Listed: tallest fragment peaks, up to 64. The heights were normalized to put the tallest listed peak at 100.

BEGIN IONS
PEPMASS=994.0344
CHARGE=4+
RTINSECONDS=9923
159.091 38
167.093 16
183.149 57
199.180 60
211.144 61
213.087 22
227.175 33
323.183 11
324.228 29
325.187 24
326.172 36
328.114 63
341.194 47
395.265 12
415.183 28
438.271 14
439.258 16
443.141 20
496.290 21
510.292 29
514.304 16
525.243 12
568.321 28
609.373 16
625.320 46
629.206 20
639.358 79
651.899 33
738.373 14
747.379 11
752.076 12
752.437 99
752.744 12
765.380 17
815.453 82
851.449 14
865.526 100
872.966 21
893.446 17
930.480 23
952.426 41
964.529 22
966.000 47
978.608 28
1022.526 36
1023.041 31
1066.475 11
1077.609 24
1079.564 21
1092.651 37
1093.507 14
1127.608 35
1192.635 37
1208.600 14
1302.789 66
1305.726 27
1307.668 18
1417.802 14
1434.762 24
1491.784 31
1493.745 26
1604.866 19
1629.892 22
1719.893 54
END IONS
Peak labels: y2 +H[+57.0215]K = 341.194, y4 +NI = 568.321, y5 +A = 639.358, y6 +I = 752.437, y7 +I = 865.526, y8 +I = 978.608, y9 +N = 1092.651, y11 +PL = 1302.789, y11++ = 651.899, y14 +PDD = 1629.892, y14++ = 815.453, y15++ +D = 872.966, y16++ +D = 930.480, y17++ +A = 966.000, y20++ +PLL = 1127.608, y20+++ = 752.076, b2 +LI = 227.175, b4 +WT = 514.304, b8 = 964.529, b9 +I = 1077.609, b10 +D = 1192.635, b11 +L = 1305.726, b12 +E = 1434.762, b13 +G = 1491.784, b14 +L = 1604.866, b15 +D = 1719.893, y2-H2O = 323.183, b4-H2O = 496.290, b5-H2O = 609.373, b15-H2O++ = 851.449, a2 = 199.180, internal PL-CO = 183.149, internal PL = 211.144, internal DP = 213.087, internal PLL = 324.228, internal PLN = 325.187, internal LDP = 326.172, internal DDP = 328.114, internal PLLA = 395.265, internal DLEG = 415.183, internal PLNI = 438.271, internal LDPL = 439.258, internal DDPD = 443.141, internal PLLAD = 510.292, internal PLLADD = 625.320, Imm-W = 159.091
Peptide call: LIWTIAEHIDLEGLDPLLADDPDDPLNIIIANIH[+57.0215]K (leaning, 75%); else something else (doubtful, 25%)
Observed mass: 3972.108 Da

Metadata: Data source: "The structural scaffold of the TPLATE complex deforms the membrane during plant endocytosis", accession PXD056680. The analysed material came from Arabidopsis thaliana. For digestion, trypsin was used.